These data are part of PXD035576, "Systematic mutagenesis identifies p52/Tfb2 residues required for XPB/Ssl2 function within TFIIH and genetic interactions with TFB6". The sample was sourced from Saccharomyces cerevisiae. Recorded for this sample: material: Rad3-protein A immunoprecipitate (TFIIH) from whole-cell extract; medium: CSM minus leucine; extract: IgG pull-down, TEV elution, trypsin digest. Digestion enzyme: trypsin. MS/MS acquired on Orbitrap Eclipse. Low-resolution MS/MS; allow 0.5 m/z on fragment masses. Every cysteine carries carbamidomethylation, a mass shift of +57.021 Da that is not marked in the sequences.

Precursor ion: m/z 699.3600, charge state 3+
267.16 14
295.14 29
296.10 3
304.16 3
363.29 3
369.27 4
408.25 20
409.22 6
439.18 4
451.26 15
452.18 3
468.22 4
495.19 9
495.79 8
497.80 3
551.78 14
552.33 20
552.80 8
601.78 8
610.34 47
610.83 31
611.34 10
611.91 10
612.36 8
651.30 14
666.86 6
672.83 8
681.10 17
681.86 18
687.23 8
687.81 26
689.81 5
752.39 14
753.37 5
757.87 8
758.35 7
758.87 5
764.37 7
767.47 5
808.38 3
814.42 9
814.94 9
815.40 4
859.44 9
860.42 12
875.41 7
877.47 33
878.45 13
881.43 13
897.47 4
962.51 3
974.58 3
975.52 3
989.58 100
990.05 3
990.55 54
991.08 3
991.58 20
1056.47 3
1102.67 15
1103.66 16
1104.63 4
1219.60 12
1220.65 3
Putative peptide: QLSSFSNIPQLETSLFER [almost certain, 99%]
Modified residues: none; Molecular formula: C93H146N24O31; Calculated monoisotopic mass: 2095.0586 Da; Mass error: -0.2 ppm; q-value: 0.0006; Protein: Putative ATP-dependent RNA helicase ECM32 (ECM32, P32644); Protein positions: 850-867; Species: Saccharomyces cerevisiae; Neutral mass: 2095.058 Da; Order not shown by the fragments: Q1-N7, S14-L15, E17-R18
Fragment matches: y10²⁺ = 610.34; b8 = 877.47; b10 = 1102.67; y3 = 451.26; b10²⁺ = 551.78; y6 = 752.39; y5 = 651.30; y7 = 881.43; b8 iso1 = 878.45; b8-NH3 = 860.42; y10 = 1219.60; b15-H2O²⁺ = 814.42; b8-H2O = 859.44; b14-H2O²⁺ = 757.87; y10-NH3²⁺ or y10-H2O²⁺ = 601.78; b12²⁺ = 672.83; y15-H2O²⁺ = 875.41; b7 = 764.37; y11²⁺ = 666.86; y6 iso1 = 753.37; y3 iso1 = 452.18; b9 = 974.58; y8²⁺ = 497.80; y2 = 304.16; y10 iso1 = 1220.65